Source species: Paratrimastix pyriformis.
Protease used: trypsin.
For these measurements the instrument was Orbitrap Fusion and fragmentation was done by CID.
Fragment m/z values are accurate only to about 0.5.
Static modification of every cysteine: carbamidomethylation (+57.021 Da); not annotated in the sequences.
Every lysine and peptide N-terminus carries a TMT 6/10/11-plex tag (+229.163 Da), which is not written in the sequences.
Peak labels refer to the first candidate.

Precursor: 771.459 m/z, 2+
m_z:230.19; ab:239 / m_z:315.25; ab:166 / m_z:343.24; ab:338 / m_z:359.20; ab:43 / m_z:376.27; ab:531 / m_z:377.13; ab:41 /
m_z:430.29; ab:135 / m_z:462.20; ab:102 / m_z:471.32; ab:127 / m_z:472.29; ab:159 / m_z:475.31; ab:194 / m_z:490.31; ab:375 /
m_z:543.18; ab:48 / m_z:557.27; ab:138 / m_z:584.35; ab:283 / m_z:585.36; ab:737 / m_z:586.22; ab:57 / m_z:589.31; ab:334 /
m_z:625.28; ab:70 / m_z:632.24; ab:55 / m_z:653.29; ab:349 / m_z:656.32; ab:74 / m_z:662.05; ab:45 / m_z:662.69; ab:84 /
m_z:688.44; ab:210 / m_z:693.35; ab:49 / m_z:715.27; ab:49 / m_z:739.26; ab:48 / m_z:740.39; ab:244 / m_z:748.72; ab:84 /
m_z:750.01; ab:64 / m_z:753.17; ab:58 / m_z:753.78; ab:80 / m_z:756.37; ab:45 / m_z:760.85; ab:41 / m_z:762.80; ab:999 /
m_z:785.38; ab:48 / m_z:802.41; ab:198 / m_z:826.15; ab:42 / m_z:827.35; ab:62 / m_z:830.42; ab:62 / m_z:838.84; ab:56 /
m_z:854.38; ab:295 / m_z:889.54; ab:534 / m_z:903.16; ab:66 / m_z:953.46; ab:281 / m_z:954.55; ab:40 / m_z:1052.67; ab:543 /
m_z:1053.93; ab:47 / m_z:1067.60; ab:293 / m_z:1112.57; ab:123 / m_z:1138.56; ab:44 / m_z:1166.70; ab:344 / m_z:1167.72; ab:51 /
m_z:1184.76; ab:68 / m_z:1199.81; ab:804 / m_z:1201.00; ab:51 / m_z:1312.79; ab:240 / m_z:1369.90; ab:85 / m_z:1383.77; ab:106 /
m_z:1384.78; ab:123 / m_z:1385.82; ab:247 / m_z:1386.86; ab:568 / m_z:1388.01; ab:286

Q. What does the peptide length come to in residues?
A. It has 9 residues.

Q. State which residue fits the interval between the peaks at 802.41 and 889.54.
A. The peaks are 87.13 apart, matching serine (S) with residue mass 87.03.

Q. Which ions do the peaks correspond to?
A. a1+ = 315.25, b1+ = 343.24, y1-NH3+ = 359.20, y1+ = 376.27, y1+ 13C = 377.13, a2+ = 462.20, b2-H2O+ = 472.29, y2+ = 475.31, b2+ = 490.31, y3+ = 589.31, a3+ = 625.28, b3+ = 653.29, y4+ = 688.44, b4+ = 740.39, prec-H2O++ = 762.80, y5-NH3+ = 785.38, y5+ = 802.41, b5+ = 854.38, y6+ = 889.54, b6+ = 953.46, b6+ 13C = 954.55, y7+ = 1052.67, b7+ = 1067.60, a8+ = 1138.56, b8+ = 1166.70, b8+ 13C = 1167.72, y8+ = 1199.81, y8+ 13C = 1201.00

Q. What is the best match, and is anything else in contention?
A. LFYSNVNVK
Match probability: 99%

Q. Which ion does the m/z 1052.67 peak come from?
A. m/z 1052.67, ion y7+, the last 7 residues (YSNVNVK), charge 1+.

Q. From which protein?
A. DNA damage-binding protein 1 (PAPYR_6140, A0ABQ8UL21), residues 715 to 723.

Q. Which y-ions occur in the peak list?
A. y1, y2, y3, y4, y5, y6, y7 and y8.

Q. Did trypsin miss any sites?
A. Count: 0.